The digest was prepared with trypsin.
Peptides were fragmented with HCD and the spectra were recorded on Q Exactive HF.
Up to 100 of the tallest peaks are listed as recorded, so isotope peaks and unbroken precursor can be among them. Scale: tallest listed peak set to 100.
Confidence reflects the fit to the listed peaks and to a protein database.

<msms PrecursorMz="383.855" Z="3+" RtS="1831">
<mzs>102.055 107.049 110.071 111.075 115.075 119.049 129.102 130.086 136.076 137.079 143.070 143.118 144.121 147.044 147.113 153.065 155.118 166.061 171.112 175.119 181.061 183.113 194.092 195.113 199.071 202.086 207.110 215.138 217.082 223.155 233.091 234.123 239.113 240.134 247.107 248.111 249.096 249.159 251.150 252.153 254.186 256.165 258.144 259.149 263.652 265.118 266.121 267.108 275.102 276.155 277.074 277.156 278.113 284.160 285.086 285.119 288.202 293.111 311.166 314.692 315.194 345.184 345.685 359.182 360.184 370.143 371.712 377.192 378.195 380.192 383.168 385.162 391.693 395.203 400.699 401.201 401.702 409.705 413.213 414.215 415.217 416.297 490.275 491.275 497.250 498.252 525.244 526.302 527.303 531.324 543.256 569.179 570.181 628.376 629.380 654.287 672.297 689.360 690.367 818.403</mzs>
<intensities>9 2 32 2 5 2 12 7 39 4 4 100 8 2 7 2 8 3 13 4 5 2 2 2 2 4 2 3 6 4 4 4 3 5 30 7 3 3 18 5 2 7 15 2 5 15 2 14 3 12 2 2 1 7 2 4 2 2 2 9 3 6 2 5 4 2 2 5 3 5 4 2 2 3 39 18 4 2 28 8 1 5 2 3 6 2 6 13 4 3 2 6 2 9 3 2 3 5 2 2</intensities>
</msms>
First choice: DEYNPDKLR
How sure: strong, 90%
Alternatives: -
Monoisotopic mass: 1148.5462 Da
Explained intensity: 13%
Bond coverage: 6 of 8
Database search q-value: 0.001
Peak assignments: 102.055 Imm-E; 136.076 Imm-Y; 137.079 Imm-Y iso1; 175.119 y1; 217.082 a2; 288.202 y2; 314.692 y5++; 315.194 y5++ iso1; 371.712 y6++; 416.297 y3; 531.324 y4; 628.376 y5; 629.380 y5 iso1